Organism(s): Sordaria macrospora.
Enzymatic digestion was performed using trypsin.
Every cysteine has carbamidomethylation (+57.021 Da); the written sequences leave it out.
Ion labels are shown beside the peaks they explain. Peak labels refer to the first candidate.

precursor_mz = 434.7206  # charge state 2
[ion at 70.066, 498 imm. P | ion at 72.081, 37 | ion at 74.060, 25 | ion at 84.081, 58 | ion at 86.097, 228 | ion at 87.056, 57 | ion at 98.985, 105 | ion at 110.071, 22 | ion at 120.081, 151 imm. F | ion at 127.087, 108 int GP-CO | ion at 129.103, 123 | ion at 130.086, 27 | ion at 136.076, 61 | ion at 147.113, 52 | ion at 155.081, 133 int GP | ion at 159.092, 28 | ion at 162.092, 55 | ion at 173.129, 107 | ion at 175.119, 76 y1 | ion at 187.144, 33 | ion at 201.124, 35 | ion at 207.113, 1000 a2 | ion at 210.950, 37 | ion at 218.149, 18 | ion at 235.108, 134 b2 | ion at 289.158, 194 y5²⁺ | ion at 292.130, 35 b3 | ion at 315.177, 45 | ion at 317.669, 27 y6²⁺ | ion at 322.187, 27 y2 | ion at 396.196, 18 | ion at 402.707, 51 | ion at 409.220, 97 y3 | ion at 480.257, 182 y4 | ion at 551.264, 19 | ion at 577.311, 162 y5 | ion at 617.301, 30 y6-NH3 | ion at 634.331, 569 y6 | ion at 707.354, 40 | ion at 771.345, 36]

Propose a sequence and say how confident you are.
1. SFGPASFR (99%)

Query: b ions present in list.
b2 and b3.

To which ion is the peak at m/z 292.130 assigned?
Ion: b3. m/z: 292.130. Corresponds to the first 3 residues (SFG), charge 1+.

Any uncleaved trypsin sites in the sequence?
The peptide contains none.